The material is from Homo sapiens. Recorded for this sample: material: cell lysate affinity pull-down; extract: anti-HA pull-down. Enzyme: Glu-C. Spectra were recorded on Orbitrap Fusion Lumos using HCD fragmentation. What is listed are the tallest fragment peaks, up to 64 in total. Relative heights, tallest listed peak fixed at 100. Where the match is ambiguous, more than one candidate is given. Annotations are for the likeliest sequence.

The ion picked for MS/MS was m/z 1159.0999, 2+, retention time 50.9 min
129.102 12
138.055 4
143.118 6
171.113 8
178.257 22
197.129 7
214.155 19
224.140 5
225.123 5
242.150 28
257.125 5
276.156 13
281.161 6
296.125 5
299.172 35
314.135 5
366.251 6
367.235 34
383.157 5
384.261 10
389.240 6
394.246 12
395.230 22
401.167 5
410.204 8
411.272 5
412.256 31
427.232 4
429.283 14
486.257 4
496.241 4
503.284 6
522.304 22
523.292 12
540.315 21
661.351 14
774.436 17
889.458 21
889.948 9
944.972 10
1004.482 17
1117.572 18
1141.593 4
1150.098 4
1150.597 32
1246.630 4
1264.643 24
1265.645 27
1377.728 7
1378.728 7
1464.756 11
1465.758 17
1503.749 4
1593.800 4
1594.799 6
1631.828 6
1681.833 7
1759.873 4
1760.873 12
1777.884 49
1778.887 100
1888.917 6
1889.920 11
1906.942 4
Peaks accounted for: 276.156 -> y2, 389.240 -> y3, 503.284 -> y4, 661.351 -> y6, 774.436 -> y7, 889.458 -> y8, 1004.482 -> y9, 1117.572 -> y10, 1264.643 -> y11, 1377.728 -> y12, 1464.756 -> y13, 1593.800 -> y14, 1777.884 -> y16, 242.150 -> b2, 299.172 -> b3, 412.256 -> b4, 540.315 -> b5, 486.257 -> y4-NH3, 1246.630 -> y11-H2O, 1759.873 -> y16-H2O, 1760.873 -> y16-NH3, 1888.917 -> y17-NH3, 224.140 -> b2-H2O, 225.123 -> b2-NH3, 281.161 -> b3-H2O, 394.246 -> b4-H2O, 395.230 -> b4-NH3, 522.304 -> b5-H2O, 523.292 -> b5-NH3, 214.155 -> a2, 384.261 -> a4, 1150.098 -> parent-H2O 2+, 1150.597 -> parent-NH3 2+, 143.118 -> int. LG-CO, 171.113 -> int. LG, 296.125 -> int. PSE-H2O, 314.135 -> int. PSE, 401.167 -> int. PSES, 1265.645 -> y11 isotope, 1378.728 -> y12 isotope, 1465.758 -> y13 isotope, 1594.799 -> y14 isotope, 1778.887 -> y16 isotope, 1889.920 -> y17-NH3 isotope
Likeliest peptide: QLGLQPSESIFLDDLGTNLKE - 99%
Chemical formula: C102H165N25O36; Theoretical neutral mass: 2316.1849 Da; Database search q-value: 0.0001; Protein match: Acyl-CoA dehydrogenase family member 10 (ACAD10, Q6JQN1); Location: 200-220; Taxon: Homo sapiens; Observed mass: 2316.185 Da; Order not shown by the fragments: Q1-L2, P6-S7, G16-T17, K20-E21